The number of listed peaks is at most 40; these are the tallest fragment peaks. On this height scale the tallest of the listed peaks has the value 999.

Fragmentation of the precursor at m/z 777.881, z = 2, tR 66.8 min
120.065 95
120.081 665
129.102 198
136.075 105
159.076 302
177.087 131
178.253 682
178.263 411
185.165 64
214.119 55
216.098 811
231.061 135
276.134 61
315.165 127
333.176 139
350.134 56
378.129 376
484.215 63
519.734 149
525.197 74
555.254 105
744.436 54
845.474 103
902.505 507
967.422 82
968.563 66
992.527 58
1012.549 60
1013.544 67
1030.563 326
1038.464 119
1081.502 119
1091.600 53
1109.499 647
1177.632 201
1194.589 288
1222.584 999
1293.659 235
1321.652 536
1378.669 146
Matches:
* DDFFQGTRAALVGGT (99%)
PTMs: none
Matched intensity: 83%
Backbone bonds with an ion: 13 of 14
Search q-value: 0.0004
Organism: Homo sapiens
Precursor neutral mass: 1553.747 Da
Residues whose order the peaks leave open: none
Identified fragments: 120.065 y1, 177.087 y2, 333.176 y4, 744.436 y8, 845.474 y9, 902.505 y10, 1030.563 y11, 1177.632 y12, 231.061 b2, 378.129 b3, 525.197 b4, 967.422 b8, 484.215 b8^2+, 1038.464 b9, 519.734 b9^2+, 1109.499 b10, 555.254 b10^2+, 1222.584 b11, 1321.652 b12, 1378.669 b13, 159.076 y2-18, 216.098 y3-18, 315.165 y4-18, 1012.549 y11-18, 1013.544 y11-17, 350.134 a3, 1081.502 a10, 1194.589 a11, 1293.659 a12, 214.119 int(VGG), 276.134 int(FQ), 120.081 Imm-F

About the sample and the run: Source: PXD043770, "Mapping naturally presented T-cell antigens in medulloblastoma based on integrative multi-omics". Material from Homo sapiens was analysed. A protease was not used on the sample before the peptides were measured. Spectra were recorded on Orbitrap Fusion Lumos using HCD fragmentation.